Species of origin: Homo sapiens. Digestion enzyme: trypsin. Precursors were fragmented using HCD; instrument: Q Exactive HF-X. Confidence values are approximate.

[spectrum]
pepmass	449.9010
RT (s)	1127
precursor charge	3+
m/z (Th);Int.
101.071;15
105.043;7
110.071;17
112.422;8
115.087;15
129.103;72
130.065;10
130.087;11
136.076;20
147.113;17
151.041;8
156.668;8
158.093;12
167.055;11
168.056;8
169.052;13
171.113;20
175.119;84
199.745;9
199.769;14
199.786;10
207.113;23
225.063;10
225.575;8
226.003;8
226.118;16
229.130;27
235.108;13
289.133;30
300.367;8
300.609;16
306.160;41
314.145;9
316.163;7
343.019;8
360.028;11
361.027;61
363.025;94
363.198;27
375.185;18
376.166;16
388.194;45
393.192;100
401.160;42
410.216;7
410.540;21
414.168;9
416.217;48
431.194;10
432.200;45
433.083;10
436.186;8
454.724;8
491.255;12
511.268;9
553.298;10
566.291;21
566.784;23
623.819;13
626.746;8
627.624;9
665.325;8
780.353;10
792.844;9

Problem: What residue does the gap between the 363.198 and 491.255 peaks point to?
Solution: That is a gap of 128.057, so it matches glutamine (Q) (residue mass 128.059).

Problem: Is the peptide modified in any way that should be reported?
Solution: No, none.

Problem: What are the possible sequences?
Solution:
- TPQLKDSSQTSR [0.99]

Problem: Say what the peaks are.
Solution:
  175.119 y1
  363.198 y3
  491.255 y4
  665.325 y6
  780.353 y7
  454.724 y8++
  511.268 y9++
  623.819 y11++
  416.217 y11+++
  158.093 y1-NH3
  566.291 y10-H2O++
  566.784 y10-NH3++
  171.113 a2
  101.071 Q immonium